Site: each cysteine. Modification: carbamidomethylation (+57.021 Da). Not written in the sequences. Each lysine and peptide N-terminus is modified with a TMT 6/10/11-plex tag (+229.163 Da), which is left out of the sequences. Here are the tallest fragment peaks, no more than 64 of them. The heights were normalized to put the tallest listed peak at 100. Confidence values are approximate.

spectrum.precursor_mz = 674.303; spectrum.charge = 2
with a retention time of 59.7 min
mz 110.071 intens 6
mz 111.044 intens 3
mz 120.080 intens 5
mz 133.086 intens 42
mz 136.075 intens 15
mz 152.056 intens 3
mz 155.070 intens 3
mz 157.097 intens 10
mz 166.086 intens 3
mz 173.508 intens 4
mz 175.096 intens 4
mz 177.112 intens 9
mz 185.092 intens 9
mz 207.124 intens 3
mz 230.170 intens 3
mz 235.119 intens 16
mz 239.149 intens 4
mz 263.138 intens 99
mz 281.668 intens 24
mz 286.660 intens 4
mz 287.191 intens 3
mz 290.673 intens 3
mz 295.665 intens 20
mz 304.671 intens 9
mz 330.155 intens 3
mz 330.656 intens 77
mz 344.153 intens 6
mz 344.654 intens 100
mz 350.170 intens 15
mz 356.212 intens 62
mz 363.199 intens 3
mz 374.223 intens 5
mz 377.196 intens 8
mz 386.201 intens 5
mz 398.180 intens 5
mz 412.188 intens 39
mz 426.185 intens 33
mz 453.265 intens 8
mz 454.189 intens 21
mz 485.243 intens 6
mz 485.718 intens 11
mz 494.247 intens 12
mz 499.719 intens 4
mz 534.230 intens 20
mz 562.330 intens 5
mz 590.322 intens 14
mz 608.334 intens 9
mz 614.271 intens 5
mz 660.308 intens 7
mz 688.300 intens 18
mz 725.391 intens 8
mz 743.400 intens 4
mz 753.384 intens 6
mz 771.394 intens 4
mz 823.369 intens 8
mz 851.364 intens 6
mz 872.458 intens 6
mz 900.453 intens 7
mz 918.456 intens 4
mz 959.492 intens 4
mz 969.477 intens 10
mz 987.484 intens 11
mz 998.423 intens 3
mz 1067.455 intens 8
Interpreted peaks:
m/z 166.086: y1 +F
m/z 263.138: y2 +P
m/z 350.170: y3 +S
m/z 660.308: y5 +YF
m/z 287.191: b1 +G
m/z 454.189: b2 +S[Phospho]
m/z 688.300: b4 +PH
m/z 344.654: b4++
m/z 851.364: b5 +Y
m/z 426.185: b5++
m/z 998.423: b6 +F
m/z 499.719: b6++
m/z 356.212: b2-H3PO4
m/z 453.265: b3-H3PO4
m/z 590.322: b4-H3PO4
m/z 295.665: b4-H3PO4++
m/z 753.384: b5-H3PO4
m/z 377.196: b5-H3PO4++
m/z 900.453: b6-H3PO4
m/z 987.484: b7-H3PO4
m/z 1067.455: b7-H2O
m/z 494.247: b7-H3PO4++
m/z 534.230: b7-H2O++
m/z 823.369: a5
m/z 157.097: internal-SP-CO
m/z 185.092: internal-SP
m/z 207.124: internal-PH-CO
m/z 235.119: internal-PH
m/z 398.180: internal-PHY
m/z 110.071: H immonium
m/z 120.080: F immonium
m/z 136.075: Y immonium
m/z 230.170: tag ion
Top candidate: GS[Phospho]PHYFSPF
Confidence in the match: high, 99%
Mods: phosphorylation on S2
Elemental formula: C59[13C]4H84N12[15N]O18P
Monoisotopic mass: 1346.5899 Da
Protein match: Serine/arginine-rich splicing factor 9 (SRSF9, Q13242)
Location: 210-218
Observed mass: 1346.591 Da
Peptide ends: one end was not made by the enzyme
Order taken from the database: P3-H4

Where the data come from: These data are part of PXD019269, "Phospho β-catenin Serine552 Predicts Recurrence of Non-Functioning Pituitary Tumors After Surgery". The sample was prepared from Homo sapiens. Recorded for this sample: material: pituitary tumour tissue; clinical group: non-functioning pituitary tumour; extract: TiO2 phosphopeptide enrichment; tmt channels: non-invasive/non-recurrent (126), invasive (127, 129), recurrent (130); fraction: bRPLC fraction 3. Digestion protease: trypsin. Run on LTQ Orbitrap, fragmented with HCD.